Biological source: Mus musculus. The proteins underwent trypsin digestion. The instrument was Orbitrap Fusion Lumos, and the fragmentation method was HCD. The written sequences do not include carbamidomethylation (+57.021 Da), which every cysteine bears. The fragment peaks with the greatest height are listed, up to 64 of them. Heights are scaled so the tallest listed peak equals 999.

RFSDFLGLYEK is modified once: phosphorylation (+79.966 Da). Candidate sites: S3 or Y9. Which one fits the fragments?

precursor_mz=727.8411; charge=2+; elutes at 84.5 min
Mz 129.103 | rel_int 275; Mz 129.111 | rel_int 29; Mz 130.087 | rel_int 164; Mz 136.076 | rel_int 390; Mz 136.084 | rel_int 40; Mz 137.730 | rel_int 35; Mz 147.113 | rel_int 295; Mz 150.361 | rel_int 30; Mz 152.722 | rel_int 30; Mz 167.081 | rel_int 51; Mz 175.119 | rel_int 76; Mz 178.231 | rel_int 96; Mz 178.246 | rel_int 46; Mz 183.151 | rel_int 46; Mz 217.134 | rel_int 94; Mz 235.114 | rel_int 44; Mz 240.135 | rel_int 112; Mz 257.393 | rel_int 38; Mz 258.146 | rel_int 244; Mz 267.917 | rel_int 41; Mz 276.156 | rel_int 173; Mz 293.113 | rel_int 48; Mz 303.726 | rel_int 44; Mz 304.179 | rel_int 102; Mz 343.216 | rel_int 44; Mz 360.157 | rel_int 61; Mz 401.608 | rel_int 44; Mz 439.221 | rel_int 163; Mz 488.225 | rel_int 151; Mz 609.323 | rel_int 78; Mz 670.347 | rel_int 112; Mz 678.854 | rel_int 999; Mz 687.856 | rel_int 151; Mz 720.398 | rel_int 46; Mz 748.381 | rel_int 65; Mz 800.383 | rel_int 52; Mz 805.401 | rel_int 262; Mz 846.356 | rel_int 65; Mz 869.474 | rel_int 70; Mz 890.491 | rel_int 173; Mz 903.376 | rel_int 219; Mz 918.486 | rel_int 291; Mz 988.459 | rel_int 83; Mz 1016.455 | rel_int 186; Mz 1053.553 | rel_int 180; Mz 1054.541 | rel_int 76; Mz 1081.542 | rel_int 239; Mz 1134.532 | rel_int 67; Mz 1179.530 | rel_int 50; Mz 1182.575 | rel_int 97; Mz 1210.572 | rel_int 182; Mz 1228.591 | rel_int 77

It sits on S3: RFS[Phospho]DFLGLYEK. y3 at 439.221, b7 at 903.376 and b8 at 1016.455: consistent with S3, not with Y9.

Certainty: 99%
Peak identities: prec-98^2 (678.854), imm. Y (136.076), y1 (147.113), b8-98 (918.486), y1-18 (129.103), b7-98 (805.401), y2-18 (258.146), b9-98 (1081.542), b7 (903.376), b8 (1016.455), b10-98 (1210.572), y2 (276.156), y1-17 (130.087), y3 (439.221), b4-98 (488.225), b2 (304.179), y5 (609.323), y7 (869.474), b6-98 (748.381), b6 (846.356), b9 (1179.530), internal YE (293.113), a1 (129.111)